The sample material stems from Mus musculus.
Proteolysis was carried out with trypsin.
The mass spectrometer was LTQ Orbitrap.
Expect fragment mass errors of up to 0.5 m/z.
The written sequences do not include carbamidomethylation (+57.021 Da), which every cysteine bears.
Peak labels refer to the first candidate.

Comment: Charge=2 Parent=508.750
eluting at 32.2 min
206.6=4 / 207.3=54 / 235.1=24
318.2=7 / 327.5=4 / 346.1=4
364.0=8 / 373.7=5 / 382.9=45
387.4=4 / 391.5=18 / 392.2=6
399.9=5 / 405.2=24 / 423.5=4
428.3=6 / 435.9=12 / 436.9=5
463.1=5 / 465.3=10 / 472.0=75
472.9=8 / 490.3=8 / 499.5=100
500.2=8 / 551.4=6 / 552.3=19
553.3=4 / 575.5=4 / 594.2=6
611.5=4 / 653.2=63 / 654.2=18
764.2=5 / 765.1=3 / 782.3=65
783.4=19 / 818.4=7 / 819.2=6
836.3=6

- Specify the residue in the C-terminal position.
  R = arginine.

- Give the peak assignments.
  y2 +HR[Label:13C(6)] at 318.2, y3 +S at 405.2, y4 +F at 552.3, y5 +T at 653.2, y6 +E at 782.3, b2 +SF at 235.1, b3 +E at 364.0, b4 +T at 465.3, b7 +FSH at 836.3, y6-H2O++ at 382.9, b3-H2O at 346.1, b5-H2O at 594.2, b7-H2O at 818.4, a2 at 207.3, parent-H2O++ at 499.5, y4 isotope at 553.3, y5 isotope at 654.2, y6 isotope at 783.4

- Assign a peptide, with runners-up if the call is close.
    SFETFSHR[Label:13C(6)] (0.99)

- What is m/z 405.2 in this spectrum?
  The annotation at m/z 405.2 is y3, which stands for the last 3 residues (SHR), charge 1+.

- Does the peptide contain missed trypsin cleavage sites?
  None were missed.